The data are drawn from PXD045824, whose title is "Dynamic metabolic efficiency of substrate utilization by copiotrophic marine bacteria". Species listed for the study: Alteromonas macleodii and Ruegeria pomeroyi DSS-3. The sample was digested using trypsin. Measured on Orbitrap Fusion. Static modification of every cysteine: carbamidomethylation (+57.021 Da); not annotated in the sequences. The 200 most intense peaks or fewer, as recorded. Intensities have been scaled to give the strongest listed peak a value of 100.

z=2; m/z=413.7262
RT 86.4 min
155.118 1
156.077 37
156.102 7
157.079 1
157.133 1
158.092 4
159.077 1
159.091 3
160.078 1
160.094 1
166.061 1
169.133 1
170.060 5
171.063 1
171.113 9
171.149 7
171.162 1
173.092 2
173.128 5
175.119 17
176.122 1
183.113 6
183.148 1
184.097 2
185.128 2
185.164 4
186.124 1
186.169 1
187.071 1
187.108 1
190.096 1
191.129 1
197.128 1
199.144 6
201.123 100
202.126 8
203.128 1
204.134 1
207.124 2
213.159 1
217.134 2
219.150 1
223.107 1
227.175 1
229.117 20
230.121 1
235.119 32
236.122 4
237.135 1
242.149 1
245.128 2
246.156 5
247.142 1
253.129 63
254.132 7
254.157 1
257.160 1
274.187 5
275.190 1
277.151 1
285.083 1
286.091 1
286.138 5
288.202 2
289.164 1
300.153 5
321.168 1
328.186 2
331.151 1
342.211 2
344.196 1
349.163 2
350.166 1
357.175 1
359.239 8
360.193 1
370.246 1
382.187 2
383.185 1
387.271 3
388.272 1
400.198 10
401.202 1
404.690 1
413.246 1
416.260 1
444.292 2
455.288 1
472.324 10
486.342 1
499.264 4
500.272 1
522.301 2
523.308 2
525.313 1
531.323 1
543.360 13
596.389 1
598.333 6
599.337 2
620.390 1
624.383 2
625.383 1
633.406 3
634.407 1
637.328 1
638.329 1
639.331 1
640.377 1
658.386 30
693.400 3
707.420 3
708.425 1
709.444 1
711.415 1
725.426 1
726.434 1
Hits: {"DIVVFPH": "95%"}
Elemental formula: C40H59N9O10
Error: -0.8 ppm
Intensity explained: 61%
Cleavages seen: 6 of 6
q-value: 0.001
Protein: Lon protease (lon, Q5LQ83)
Location: 16-22
Marked peaks: a2 = 201.123, y2 = 253.129, y1 = 156.077, y2-H2O = 235.119, b2 = 229.117, y3 = 400.198, a2 M+1 = 202.126, y2 M+1 = 254.132, int(VV-CO) = 171.149, y5 = 598.333, int(VV) = 199.144, int(IV-CO) = 185.164, y4 = 499.264, y2-H2O M+1 = 236.122, int(FP) = 245.128, y3-H2O = 382.187, int(FP-CO) = 217.134, y5 M+1 = 599.337, b3 = 328.186, int(IV) = 213.159, y3 M+1 = 401.202, b2 M+1 = 230.121, y1 M+1 = 157.079, int(VF-CO) = 219.150, int(VF) = 247.142, y4 M+1 = 500.272, y6 = 711.415, int(VFP) = 344.196, int(IV-CO) M+1 = 186.169, a2 M+2 = 203.128